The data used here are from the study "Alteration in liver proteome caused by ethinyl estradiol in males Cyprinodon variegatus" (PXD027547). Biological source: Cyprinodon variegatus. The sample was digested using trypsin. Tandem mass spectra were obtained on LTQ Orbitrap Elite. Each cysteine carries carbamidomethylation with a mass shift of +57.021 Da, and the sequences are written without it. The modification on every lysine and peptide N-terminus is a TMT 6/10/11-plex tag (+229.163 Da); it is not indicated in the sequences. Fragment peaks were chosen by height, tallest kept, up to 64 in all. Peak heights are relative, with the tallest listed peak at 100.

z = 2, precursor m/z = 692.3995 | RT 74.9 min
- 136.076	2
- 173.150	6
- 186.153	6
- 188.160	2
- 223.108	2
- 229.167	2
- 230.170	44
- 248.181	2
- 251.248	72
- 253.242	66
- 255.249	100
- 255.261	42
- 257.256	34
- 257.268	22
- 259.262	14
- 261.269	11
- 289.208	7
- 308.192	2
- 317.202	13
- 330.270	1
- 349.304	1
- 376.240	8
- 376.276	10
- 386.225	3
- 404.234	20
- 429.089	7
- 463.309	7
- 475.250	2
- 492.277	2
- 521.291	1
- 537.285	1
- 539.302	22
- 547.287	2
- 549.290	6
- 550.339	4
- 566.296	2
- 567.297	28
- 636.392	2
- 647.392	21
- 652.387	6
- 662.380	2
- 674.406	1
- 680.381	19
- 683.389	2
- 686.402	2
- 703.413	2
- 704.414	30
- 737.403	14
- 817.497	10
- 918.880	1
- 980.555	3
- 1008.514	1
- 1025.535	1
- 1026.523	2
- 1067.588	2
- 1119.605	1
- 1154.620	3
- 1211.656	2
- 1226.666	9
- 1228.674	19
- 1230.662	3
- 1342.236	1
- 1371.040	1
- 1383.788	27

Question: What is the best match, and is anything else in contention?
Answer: SSYLGPSSK, probability 99%

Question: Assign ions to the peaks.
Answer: 376.28 y1 | 463.31 y2 | 550.34 y3 | 647.39 y4 | 704.41 y5 | 817.50 y6 | 980.56 y7 | 1067.59 y8 | 317.20 b1 | 404.23 b2 | 567.30 b3 | 680.38 b4 | 737.40 b5 | 1008.51 b8 | 686.40 y5-H2O | 386.23 b2-H2O | 549.29 b3-H2O | 289.21 a1 | 376.24 a2 | 539.30 a3 | 652.39 a4 | 683.39 precursor-H2O²⁺ | 1383.79 precursor | 136.08 imm Y | 230.17 cleaved tag

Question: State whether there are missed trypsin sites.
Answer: Zero missed sites.